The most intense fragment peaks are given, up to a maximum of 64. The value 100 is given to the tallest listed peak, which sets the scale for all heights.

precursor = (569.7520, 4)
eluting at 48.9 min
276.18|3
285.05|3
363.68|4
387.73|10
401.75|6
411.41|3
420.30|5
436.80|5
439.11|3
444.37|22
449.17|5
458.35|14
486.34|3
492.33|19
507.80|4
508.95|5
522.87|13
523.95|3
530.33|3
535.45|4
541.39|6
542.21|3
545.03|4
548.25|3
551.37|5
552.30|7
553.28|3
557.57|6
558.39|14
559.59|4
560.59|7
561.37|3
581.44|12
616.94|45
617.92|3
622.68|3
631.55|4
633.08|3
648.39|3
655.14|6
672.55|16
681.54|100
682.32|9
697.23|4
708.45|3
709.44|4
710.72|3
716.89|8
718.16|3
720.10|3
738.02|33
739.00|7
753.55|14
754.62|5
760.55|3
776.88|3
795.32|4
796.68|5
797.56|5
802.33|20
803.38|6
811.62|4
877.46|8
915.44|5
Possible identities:
1. GAEHEMFLEAFHPSSGASDEK | 0.99
Mods: none
Elemental formula: C98H142N26O35S
Monoisotopic mass: 2274.9852 Da
Error: -2.7 ppm
Cleavages seen: 8 of 20
Order not fixed by the main ion series: G1-A2, E3-M6, F11-H12, P13-D19, E20-K21
Interpreted peaks:
m/z 276.18: y2 +EK
m/z 877.46: y9
m/z 581.44: y11^2 +FH
m/z 616.94: y12^2 +A
m/z 681.54: y13^2 +E
m/z 738.02: y14^2 +L
m/z 492.33: y14^3
m/z 716.89: y19^3
m/z 655.14: b6
m/z 802.33: b7 +F
m/z 915.44: b8 +L
m/z 458.35: b8^2
m/z 522.87: b9^2 +E
m/z 558.39: b10^2 +A
m/z 672.55: y13-18^2
m/z 803.38: b7 13C

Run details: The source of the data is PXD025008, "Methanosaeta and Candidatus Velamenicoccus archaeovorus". Conditions of this sample: run type: fraction series; organism: Methanosaeta and Candidatus Velamenicoccus archaeovorus (enrichment culture); material: cells; medium: methanogenic medium with limonene as carbon source; extract: 10 000 S pellet (10kS cells); fraction: gel slice 04. Proteins were subjected to digestion with trypsin. The mass spectrometer used was LTQ Orbitrap Velos, with CID as the fragmentation method. The fragment scans are low resolution (about ±0.5 m/z).